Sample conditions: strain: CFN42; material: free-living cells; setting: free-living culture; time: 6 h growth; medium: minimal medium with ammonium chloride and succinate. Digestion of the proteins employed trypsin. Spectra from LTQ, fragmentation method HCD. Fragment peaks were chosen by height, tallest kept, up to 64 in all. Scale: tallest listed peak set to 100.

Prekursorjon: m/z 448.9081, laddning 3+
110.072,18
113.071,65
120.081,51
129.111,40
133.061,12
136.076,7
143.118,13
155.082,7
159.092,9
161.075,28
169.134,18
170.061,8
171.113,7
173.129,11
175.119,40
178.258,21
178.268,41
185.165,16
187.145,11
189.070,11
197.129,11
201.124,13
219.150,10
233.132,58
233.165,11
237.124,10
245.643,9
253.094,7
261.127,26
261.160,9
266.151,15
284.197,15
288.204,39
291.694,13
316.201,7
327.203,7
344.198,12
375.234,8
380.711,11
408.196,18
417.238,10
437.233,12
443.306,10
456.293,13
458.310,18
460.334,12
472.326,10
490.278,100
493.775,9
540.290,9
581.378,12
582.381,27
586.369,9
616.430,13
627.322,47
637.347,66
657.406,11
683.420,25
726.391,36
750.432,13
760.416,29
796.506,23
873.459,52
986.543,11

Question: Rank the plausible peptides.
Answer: GMGLIFVSHDLR (0.99)

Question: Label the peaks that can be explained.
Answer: immonium H (110.072) | immonium F (120.081) | a(2) (161.075) | y(1) (175.119) | b(2) (189.070) | internal GLI (284.197) | y(2) (288.204) | y(7)++ (437.233) | y(8)++ (493.775) | y(4) (540.290) | y(5) (627.322) | y(6) (726.391) | y(7) (873.459) | y(8) (986.543)
Looks chimeric with: M(ox)LFPFAR [z=2] - b(2) (261.127) | b(3) (408.196) | y(4) (490.278) | y(5) (637.347) | y(6) (750.432)